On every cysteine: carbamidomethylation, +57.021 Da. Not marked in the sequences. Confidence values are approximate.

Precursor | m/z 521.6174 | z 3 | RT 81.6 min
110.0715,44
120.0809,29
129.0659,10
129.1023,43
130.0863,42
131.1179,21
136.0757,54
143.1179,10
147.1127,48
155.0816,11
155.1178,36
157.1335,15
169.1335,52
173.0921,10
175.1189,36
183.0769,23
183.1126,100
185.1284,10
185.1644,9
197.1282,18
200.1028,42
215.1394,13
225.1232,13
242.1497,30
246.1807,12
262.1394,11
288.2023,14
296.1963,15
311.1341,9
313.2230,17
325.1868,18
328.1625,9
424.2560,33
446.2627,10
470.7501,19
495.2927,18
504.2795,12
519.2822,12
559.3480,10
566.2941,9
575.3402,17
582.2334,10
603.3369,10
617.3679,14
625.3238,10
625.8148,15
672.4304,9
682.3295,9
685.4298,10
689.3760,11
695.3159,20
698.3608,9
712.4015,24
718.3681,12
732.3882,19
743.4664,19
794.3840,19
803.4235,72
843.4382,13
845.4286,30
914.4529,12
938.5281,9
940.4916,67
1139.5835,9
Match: (+26)-VGLQAQPMHSELVK, 80%
Peak identities: immonium H 110.0715, y(1)-H2O 129.1023, y(1)-NH3 130.0863, y(1) 147.1127, a(2) 155.1178, b(2) 183.1126, y(2) 246.1807, b(3) 296.1963, internal QAQ 328.1625, b(4) 424.2560, y(8)^2+ 470.7501, b(5) 495.2927, y(5) 575.3402, internal PMHSE 582.2334, y(11)-H2O^2+ 625.3238, y(11)-NH3^2+ 625.8148, internal PMHSEL 695.3159, y(6) 712.4015, y(7) 843.4382, y(8) 940.4916, y(10) 1139.5835

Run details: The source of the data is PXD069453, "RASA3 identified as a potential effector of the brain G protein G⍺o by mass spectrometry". The sample is from Mus musculus. Sample details: material: whole brain lysate immunoprecipitate; treatment: anti-Gαo IP, GTPγS; dose: 100 µM nucleotide; extract: gel plug in-gel tryptic digest. Peptides were generated by digestion with trypsin. Spectra were recorded on Q Exactive Plus using HCD fragmentation.